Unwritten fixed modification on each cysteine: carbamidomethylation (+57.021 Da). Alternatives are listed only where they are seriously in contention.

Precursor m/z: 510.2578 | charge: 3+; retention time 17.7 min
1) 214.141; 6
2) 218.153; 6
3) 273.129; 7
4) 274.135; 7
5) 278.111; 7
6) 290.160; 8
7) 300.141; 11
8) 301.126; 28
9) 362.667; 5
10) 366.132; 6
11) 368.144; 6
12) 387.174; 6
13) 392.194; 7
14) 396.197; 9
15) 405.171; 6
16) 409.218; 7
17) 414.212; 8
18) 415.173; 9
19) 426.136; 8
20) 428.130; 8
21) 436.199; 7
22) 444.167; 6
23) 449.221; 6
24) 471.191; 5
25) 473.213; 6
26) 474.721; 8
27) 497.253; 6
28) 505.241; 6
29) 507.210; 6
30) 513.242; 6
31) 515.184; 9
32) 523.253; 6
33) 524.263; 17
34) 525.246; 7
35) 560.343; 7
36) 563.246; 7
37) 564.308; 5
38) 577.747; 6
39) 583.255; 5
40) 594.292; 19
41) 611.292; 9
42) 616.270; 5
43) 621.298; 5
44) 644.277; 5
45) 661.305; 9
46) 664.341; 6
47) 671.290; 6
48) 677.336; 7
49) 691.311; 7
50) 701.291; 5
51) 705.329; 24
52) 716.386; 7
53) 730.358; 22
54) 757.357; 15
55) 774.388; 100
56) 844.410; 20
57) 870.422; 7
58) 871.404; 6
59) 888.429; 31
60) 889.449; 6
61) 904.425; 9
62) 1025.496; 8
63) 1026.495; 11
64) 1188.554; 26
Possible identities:
  VQIYHNPT(-h2o)ANSFR (90%)
Mods: dehydration on T8 | Monoisotopic mass: 1527.7583 Da | Precursor error: -4.4 ppm | Intensity explained: 39% | Source protein: Vasodilator-stimulated phosphoprotein (Vasp, P70460) | Protein's organism: Mus musculus
Peak annotations:
1) 214.141; 6 ?
2) 218.153; 6 ?
3) 273.129; 7 ?
4) 274.135; 7 ?
5) 278.111; 7 ?
6) 290.160; 8 ?
7) 300.141; 11 ?
8) 301.126; 28 ?
9) 362.667; 5 ?
10) 366.132; 6 ?
11) 368.144; 6 ?
12) 387.174; 6 ?
13) 392.194; 7 y(3)-NH3
14) 396.197; 9 ?
15) 405.171; 6 ?
16) 409.218; 7 y(3)
17) 414.212; 8 int(IYH)
18) 415.173; 9 int(YHN)
19) 426.136; 8 ?
20) 428.130; 8 ?
21) 436.199; 7 y(8)-NH3^2
22) 444.167; 6 ?
23) 449.221; 6 ?
24) 471.191; 5 ?
25) 473.213; 6 ?
26) 474.721; 8 ?
27) 497.253; 6 ?
28) 505.241; 6 ?
29) 507.210; 6 ?
30) 513.242; 6 y(9)^2
31) 515.184; 9 ?
32) 523.253; 6 ?
33) 524.263; 17 ?
34) 525.246; 7 ?
35) 560.343; 7 ?
36) 563.246; 7 ?
37) 564.308; 5 ?
38) 577.747; 6 ?
39) 583.255; 5 ?
40) 594.292; 19 y(5)
41) 611.292; 9 ?
42) 616.270; 5 ?
43) 621.298; 5 ?
44) 644.277; 5 ?
45) 661.305; 9 ?
46) 664.341; 6 ?
47) 671.290; 6 ?
48) 677.336; 7 y(6)
49) 691.311; 7 ?
50) 701.291; 5 ?
51) 705.329; 24 ?
52) 716.386; 7 ?
53) 730.358; 22 ?
54) 757.357; 15 y(7)-NH3
55) 774.388; 100 y(7)
56) 844.410; 20 ?
57) 870.422; 7 y(8)-H2O
58) 871.404; 6 y(8)-NH3
59) 888.429; 31 y(8)
60) 889.449; 6 ?
61) 904.425; 9 ?
62) 1025.496; 8 y(9)
63) 1026.495; 11 ?
64) 1188.554; 26 y(10)

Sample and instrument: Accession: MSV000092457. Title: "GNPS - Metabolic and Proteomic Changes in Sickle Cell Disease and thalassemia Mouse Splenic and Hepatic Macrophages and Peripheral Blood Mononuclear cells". The sample originates from Mus musculus. Recorded for this sample: material: spleen macrophages; health: beta-thalassemia; genotype: Hbbth3/+ (heterozygous beta1/beta2 globin deletion). For digestion, trypsin was used. Data were collected on timsTOF Pro 2.